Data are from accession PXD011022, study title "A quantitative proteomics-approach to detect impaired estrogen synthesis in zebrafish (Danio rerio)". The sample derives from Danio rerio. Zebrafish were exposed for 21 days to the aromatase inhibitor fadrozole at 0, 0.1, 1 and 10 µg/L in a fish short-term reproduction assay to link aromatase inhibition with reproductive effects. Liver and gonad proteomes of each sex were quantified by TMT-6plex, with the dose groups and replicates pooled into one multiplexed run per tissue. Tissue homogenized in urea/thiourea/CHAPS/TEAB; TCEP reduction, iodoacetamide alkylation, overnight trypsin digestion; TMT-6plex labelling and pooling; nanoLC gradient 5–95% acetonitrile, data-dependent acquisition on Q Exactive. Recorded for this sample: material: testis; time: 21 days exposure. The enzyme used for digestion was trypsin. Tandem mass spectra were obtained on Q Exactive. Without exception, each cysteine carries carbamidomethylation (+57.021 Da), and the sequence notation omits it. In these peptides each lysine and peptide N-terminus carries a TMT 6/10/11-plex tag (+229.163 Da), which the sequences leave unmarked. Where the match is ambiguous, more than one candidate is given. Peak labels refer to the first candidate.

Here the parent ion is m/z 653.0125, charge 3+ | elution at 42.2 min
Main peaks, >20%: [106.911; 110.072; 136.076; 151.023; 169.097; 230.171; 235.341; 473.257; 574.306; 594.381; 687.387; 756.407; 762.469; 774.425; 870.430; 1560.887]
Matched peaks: 594.381: y3, 136.076: immonium Y, 230.171: intact tag, 687.387: b5, 574.306: b4, 169.097: int(PA), 756.407: b6-H2O, 473.257: b3, 762.469: y5, 774.425: b6
Assignment: GDATLSYEEPAFAK
Estimated probability: 0.90
Could also be: none
Chemical formula: C83[13C]8H139N17[15N]2O28
Calculated mass: 1956.0246 Da
Mass error: -4.6 ppm
Matched intensity: 80%
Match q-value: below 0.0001